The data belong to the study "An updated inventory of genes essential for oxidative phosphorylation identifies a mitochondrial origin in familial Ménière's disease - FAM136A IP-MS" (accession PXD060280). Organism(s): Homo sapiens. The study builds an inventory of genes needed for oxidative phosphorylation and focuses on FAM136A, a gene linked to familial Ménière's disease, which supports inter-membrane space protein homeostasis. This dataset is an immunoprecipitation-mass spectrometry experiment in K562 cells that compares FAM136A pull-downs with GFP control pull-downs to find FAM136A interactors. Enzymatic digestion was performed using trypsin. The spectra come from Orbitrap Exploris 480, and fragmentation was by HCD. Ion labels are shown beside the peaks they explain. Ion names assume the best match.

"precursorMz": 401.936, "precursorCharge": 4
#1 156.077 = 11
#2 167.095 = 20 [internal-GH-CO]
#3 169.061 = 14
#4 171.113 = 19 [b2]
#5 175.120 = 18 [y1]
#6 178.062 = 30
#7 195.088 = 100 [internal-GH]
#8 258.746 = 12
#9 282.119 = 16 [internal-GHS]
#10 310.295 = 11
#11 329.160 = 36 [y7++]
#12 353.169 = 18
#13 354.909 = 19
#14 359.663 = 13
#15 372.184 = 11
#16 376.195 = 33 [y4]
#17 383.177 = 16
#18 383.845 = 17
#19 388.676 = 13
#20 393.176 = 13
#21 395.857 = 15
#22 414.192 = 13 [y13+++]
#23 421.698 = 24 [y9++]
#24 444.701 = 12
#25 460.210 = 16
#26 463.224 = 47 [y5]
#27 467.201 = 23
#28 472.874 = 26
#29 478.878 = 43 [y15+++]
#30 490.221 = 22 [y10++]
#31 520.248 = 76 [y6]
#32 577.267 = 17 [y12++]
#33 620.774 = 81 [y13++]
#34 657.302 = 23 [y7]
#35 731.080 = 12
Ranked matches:
#1 GLGHSSSHGQHGSGSGR: near certain, 99%
Elemental formula: C62H97N27O24
Calculated mass: 1603.7200 Da
Matched intensity: 66%
Protein match: Hornerin (HRNR, Q86YZ3)
Termini: one end was not made by the enzyme
Order not shown by the fragments: G1-L2, G3-H4, G9-Q10, G14-G16